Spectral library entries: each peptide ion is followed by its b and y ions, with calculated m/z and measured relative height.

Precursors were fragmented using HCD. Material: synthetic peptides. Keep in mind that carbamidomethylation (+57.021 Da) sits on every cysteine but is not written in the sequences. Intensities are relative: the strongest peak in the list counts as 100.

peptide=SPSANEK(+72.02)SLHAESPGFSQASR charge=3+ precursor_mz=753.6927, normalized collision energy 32
175.12 5 y1
185.09 15 b2
272.12 3 b3
274.64 1 y5++
343.16 2 b4
425.21 6 y8++
437.20 1 b8++
461.25 1 y4
468.73 1 y9++
533.25 1 y10++
548.28 4 y5
562.27 2 b10++
586.25 1 b6
637.30 5 y12++
662.31 3 b12++
693.84 1 y13++
695.35 2 y6
705.83 1 b13++
737.36 6 y14++
752.37 2 y7
754.35 100 b14++
837.42 5 y15++
849.42 14 y8
856.40 1 b16++
873.39 1 b8
901.94 3 y16++
936.45 9 y9
958.96 11 y17++
986.48 5 b9
994.48 9 y18++
1037.99 13 y19++
1065.50 6 y10
1086.52 7 y20++
1123.54 1 b10
1136.53 7 y11
1273.59 5 y12
1386.68 1 y13
1410.65 1 b13
1473.71 1 y14

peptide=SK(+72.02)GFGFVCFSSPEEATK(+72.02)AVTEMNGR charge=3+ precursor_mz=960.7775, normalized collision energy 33
173.09 1 b3++
175.12 9 y1
232.14 10 y2
288.16 11 b2
345.18 14 b3
346.18 18 y3
477.22 30 y4
492.25 4 b4
539.27 2 y9++
549.27 3 b5
606.27 30 y5
696.34 8 b6
707.31 89 y6
795.40 10 b7
802.88 5 y14++
806.38 77 y7
846.40 2 y15++
877.42 100 y8
1077.54 39 y9
1178.58 32 y10
1249.62 18 y11
1378.66 9 y12
1507.71 3 y13
1604.76 17 y14
1691.79 3 y15
1778.82 3 y16

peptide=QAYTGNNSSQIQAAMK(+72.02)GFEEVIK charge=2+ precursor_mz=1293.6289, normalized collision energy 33
147.11 51 y1
200.10 51 b2
260.20 37 y2
359.27 34 y3
363.17 56 b3
488.31 36 y4
617.35 20 y5
764.42 29 y6
821.44 100 y7
1021.56 71 y8
1152.60 67 y9
1164.53 14 b11
1223.63 64 y10
1294.67 82 y11
1422.73 40 y12
1535.81 30 y13

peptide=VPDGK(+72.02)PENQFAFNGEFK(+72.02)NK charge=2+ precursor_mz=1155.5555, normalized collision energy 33
147.11 26 y1
197.13 52 b2
261.16 100 y2
312.16 32 b3
369.18 52 b4
461.27 97 y3
569.29 69 b5
608.34 75 y4
794.40 75 y6
908.45 50 y7
1055.52 75 y8
1126.55 38 y9
1741.82 74 y14

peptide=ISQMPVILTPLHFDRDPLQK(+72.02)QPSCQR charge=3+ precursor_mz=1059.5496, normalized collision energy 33
175.12 40 y1
201.12 16 b2
329.18 100 b3
460.22 23 b4
656.34 10 b6
1314.20 15 b22++

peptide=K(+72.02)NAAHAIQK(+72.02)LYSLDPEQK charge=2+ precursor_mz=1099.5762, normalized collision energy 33
147.11 13 y1
275.17 11 y2
315.17 14 b2
386.20 23 b3
501.27 100 y4
594.30 17 b5
665.34 26 b6
778.42 17 b7
906.48 10 b8

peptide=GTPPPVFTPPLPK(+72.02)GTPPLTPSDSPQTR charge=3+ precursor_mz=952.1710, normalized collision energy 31
175.12 2 y1
256.13 1 b3
276.17 1 y2
444.21 28 y8++
450.23 1 b5
501.28 4 y4
588.31 10 y5
599.81 7 y11++
648.33 100 y12++
703.34 3 y6
780.43 1 b15++
790.37 1 y7
797.42 11 b8
827.43 2 y15++
875.95 5 y16++
887.42 33 y8
932.49 1 y17++
988.47 5 y9
1029.55 12 y19++
1101.55 11 y10
1104.61 2 b11
1198.61 10 y11
1295.66 25 y12
1401.78 4 b13
1453.73 1 y14
1458.80 2 b14

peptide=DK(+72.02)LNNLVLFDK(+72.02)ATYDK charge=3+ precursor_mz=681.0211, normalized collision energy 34
147.11 32 y1
262.14 29 y2
316.15 75 b2
385.71 7 b6++
425.20 28 y3
429.23 39 b3
526.25 54 y4
543.28 21 b4
597.29 36 y5
657.32 100 b5
770.40 97 b6
797.40 39 y6
869.47 20 b7
912.43 68 y7
1059.50 82 y8
1172.58 95 y9
1271.65 11 y10

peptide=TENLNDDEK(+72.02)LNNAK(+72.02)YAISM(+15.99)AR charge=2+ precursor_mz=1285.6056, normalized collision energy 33
175.12 100 y1
231.10 64 b2
246.16 33 y2
345.14 60 b3
480.22 92 y4
664.34 70 y6
827.41 41 y7
1027.52 21 y8
1326.65 26 y11

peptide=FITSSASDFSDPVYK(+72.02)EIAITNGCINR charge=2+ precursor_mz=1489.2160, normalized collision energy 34
175.12 100 y1
261.16 71 b2
289.16 60 y2
809.37 34 b8

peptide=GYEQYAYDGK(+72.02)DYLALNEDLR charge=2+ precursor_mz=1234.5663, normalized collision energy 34
175.12 100 y1
288.20 11 y2
403.23 1 y3
532.27 1 y4
611.31 2 y10++
646.32 2 y5
759.40 2 y6
830.44 5 y7
968.93 1 b16++
1033.45 2 b17++
1106.58 6 y9
1124.52 2 y18++
1478.75 6 y12
1593.78 4 y13
1756.84 3 y14